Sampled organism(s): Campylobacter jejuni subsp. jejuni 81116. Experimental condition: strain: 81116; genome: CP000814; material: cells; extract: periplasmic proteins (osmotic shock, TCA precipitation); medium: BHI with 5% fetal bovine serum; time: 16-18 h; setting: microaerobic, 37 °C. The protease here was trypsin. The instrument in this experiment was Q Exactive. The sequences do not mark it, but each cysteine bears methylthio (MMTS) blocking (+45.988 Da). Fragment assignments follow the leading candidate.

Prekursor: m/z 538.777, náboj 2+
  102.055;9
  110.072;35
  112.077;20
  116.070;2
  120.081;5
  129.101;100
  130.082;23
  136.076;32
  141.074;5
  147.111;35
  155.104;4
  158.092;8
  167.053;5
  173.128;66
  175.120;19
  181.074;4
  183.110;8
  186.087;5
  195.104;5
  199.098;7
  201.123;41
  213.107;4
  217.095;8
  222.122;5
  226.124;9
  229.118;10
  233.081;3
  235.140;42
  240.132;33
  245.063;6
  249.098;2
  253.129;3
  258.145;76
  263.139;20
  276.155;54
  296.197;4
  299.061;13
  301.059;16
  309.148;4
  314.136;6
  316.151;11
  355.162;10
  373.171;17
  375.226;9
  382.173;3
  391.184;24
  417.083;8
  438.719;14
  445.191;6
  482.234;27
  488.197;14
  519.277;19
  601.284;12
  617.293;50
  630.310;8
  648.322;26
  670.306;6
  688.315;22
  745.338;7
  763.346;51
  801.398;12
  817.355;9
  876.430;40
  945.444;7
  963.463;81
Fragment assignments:
imm E: 102.055
y1-H2O: 129.101
y1: 147.111
a2: 173.128
b2-H2O: 183.110
b2: 201.123
int(LD): 229.118
y2-H2O: 258.145
y2: 276.155
b3-H2O: 296.197
y5-NH3^2: 316.151
y3-H2O: 373.171
y6^2: 382.173
y3: 391.184
y7^2: 438.719
int(SLDE): 445.191
y8^2: 482.234
int(DEKD): 488.197
y4: 519.277
y5-H2O: 630.310
y5: 648.322
y6-H2O: 745.338
y6: 763.346
b7: 801.398
y7: 876.430
y8-H2O: 945.444
y8: 963.463
Interpretation: ISLDEKDEK
Chance of being right: 0.99
PTMs: none | Molecular formula: C45H77N11O19 | Theoretical neutral mass: 1075.5397 Da | Explained intensity: 61% | Cleavages seen: 8 of 8 | Source protein: Phosphoribosylformylglycinamidine synthase subunit PurS (purS, A0A5Y8YBS8) | Position in protein: 44-52 | Taxon: Campylobacter jejuni